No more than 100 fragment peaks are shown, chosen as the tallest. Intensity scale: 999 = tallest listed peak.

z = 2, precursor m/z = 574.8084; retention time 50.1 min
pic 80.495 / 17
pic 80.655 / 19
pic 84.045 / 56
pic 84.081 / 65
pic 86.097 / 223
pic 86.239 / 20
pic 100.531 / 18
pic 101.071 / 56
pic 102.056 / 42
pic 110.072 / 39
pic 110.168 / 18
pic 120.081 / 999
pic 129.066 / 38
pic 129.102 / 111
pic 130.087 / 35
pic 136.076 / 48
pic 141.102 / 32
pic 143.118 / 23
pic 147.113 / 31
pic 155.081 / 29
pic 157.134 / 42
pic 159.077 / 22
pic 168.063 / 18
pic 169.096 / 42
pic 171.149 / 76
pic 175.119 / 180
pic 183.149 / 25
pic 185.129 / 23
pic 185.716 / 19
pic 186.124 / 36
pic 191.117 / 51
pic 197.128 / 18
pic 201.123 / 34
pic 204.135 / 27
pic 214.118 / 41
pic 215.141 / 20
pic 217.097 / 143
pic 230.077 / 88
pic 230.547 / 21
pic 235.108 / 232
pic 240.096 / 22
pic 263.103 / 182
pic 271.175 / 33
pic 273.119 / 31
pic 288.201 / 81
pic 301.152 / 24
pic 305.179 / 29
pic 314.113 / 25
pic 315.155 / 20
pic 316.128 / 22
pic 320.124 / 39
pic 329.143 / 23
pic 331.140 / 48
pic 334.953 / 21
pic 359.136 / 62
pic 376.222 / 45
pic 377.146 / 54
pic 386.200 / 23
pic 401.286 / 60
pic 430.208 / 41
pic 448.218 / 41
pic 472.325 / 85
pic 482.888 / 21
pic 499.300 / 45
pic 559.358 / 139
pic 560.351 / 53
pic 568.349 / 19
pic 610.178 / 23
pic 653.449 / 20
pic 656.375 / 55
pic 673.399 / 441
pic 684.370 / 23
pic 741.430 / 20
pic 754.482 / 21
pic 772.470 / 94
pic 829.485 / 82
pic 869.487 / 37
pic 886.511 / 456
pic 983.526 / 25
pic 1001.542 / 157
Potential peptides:
- FDGGVNSAILR	99%
Modifications: none
Formula: C50H81N15O16
Theoretical neutral mass: 1147.5986 Da
Precursor mass error: +3.2 ppm
Intensity explained: 70%
Bond coverage: 10 of 10
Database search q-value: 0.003
Peptide ends: one end was not made by the enzyme
Residues whose order the peaks leave open: none
Annotated peaks:
- 175.119: y1
- 288.201: y2
- 401.286: y3
- 472.325: y4
- 559.358: y5
- 673.399: y6
- 772.470: y7
- 829.485: y8
- 886.511: y9
- 1001.542: y10
- 263.103: b2
- 320.124: b3
- 377.146: b4
- 271.175: y2-NH3
- 656.375: y6-NH3
- 869.487: y9-NH3
- 983.526: y10-H2O
- 359.136: b4-H2O
- 235.108: a2
- 157.134: int(AI-CO)
- 159.077: int(SA)
- 185.129: int(AI)
- 186.124: int(VN-CO)
- 214.118: int(VN)
- 230.077: int(DGG)
- 273.119: int(NSA)
- 301.152: int(VNS)
- 329.143: int(DGGV)
- 386.200: int(NSAI)
- 86.097: immonium L/I
- 120.081: immonium F

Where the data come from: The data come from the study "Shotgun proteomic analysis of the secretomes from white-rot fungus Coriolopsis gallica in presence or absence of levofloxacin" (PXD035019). Source species: Coriolopsis gallica. The study tests whether the white-rot fungus Coriolopsis gallica degrades the fluoroquinolone antibiotic levofloxacin and which secreted enzymes may be involved. Secretomes of liquid cultures grown with or without levofloxacin (biological triplicates) were compared by shotgun proteomics. Conditions of this sample: strain: CLBE55 (BRFM 3473); material: culture supernatant (secretome); medium: M7 medium with 300 µM CuSO4. Cleaved with trypsin. Run on Q Exactive HF.